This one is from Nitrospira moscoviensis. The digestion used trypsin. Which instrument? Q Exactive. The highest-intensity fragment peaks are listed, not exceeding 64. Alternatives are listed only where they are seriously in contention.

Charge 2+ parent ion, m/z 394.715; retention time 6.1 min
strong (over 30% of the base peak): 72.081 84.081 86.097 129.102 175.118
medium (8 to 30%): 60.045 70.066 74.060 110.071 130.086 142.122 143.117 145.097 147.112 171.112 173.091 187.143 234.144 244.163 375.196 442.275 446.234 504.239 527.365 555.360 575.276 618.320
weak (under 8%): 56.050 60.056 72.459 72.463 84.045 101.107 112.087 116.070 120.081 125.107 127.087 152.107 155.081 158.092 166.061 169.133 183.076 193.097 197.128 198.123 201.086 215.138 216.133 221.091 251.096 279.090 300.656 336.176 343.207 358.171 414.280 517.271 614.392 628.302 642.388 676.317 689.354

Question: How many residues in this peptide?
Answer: Number of residues: 8.

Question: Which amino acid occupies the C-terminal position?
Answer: Arginine, symbol R.

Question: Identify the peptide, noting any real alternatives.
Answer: VATAGVDR
ID confidence: 99%
Other candidates: none close

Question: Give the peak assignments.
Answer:
  72.081 V immonium
  74.060 T immonium
  112.087 R-NH3 immonium
  143.117 a2
  158.092 y1-NH3
  171.112 b2
  175.118 y1
  244.163 a3
  300.656 y6-H2O++
  336.176 y7-H2O++
  446.234 y4
  517.271 y5
  618.320 y6
  689.354 y7